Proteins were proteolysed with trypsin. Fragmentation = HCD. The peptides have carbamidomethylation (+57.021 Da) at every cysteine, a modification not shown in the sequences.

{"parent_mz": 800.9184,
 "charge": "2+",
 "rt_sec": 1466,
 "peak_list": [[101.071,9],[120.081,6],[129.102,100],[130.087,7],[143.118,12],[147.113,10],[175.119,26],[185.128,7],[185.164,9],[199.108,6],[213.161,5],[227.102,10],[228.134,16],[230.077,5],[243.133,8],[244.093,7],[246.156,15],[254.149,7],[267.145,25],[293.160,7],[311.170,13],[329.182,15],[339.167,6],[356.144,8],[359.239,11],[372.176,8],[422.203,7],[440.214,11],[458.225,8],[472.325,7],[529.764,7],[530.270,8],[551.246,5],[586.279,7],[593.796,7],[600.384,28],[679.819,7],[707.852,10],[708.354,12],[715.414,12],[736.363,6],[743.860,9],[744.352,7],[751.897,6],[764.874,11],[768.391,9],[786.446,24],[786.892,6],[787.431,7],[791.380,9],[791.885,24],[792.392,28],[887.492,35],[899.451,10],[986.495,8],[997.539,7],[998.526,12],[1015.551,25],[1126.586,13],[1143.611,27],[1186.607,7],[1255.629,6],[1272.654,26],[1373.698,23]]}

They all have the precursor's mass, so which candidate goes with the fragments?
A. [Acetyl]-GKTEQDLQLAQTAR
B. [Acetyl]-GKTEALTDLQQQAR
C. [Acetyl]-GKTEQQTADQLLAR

The answer is C. Matched b and y ion counts: 12 for A, 8 for B and 16 for C.

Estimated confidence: 99%
Matched peaks: 101.071 = immonium Q; 175.119 = y1; 185.128 = int(LA); 228.134 = b2; 244.093 = int(DQ); 246.156 = y2; 311.170 = b3-H2O; 329.182 = b3; 359.239 = y3; 440.214 = b4-H2O; 458.225 = b4; 472.325 = y4; 586.279 = b5; 600.384 = y5; 715.414 = y6; 786.446 = y7; 887.492 = y8; 997.539 = y9-H2O; 998.526 = y9-NH3; 1015.551 = y9; 1126.586 = y10-NH3; 1143.611 = y10; 1255.629 = y11-NH3; 1272.654 = y11; 1373.698 = y12